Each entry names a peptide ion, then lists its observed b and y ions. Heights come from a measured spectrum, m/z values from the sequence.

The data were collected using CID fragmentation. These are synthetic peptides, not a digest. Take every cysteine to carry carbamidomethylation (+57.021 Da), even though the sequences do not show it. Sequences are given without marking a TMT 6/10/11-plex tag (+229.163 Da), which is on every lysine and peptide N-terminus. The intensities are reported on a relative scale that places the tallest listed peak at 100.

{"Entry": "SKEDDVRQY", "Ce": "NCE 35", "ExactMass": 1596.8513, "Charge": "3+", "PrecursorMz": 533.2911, "masses": [402.255,459.768,466.241,517.282,565.309,566.816,641.335,644.867,680.336,708.896], "heights": [7,18,1,100,54,21,1,4,6,1], "annotation": ["b3^2+","b4^2+","y3","b5^2+","y4","b6^2+","y8^2+","b7^2+","y5","b8^2+"]}

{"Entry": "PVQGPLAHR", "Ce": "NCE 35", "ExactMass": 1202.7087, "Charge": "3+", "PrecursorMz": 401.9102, "masses": [156.593,175.119,192.111,248.653,297.180,312.178,325.690,327.223,383.215,389.720,426.291,439.254,496.299,515.306,554.350,593.352,611.371,650.373,821.508,892.545], "heights": [4,28,3,33,75,28,59,9,100,12,64,4,31,16,37,33,61,43,3,1], "annotation": ["y2^2+","y1","y3^2+","y4^2+","y5^2+","y2","y6^2+","b1","y3","y7^2+","b2","y8^2+","y4","b8^2+","b3","y5","b4","y6","b6","b7"]}

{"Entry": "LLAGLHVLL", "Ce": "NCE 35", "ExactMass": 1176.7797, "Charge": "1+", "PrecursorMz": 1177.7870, "masses": [343.254,456.338,527.375,584.397,651.419,697.481,722.456,834.540,835.540,933.608,1046.692], "heights": [2,5,9,17,1,39,2,74,9,100,81], "annotation": ["b1","b2","b3","b4","y6","b5","y7","b6","y8","b7","b8"]}

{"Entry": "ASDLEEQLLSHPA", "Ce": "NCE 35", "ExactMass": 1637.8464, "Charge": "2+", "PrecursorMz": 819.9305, "masses": [301.207,324.167,388.239,411.199,447.738,503.266,524.283,616.350,626.314,637.367,669.830,726.880,745.393,765.425,775.407,874.436,894.468,1002.494,1023.511,1115.578,1136.595,1228.662,1315.694,1338.654,1452.753], "heights": [4,4,2,6,2,34,4,19,2,6,6,64,43,9,100,19,4,51,4,40,21,68,70,6,6], "annotation": ["b1","y3","b2","y4","y8^2+","b3","y5","b4","y11^2+","y6","y12^2+","b11^2+","b5","y7","b12^2+","b6","y8","b7","y9","b8","y10","b9","b10","y12","b11"]}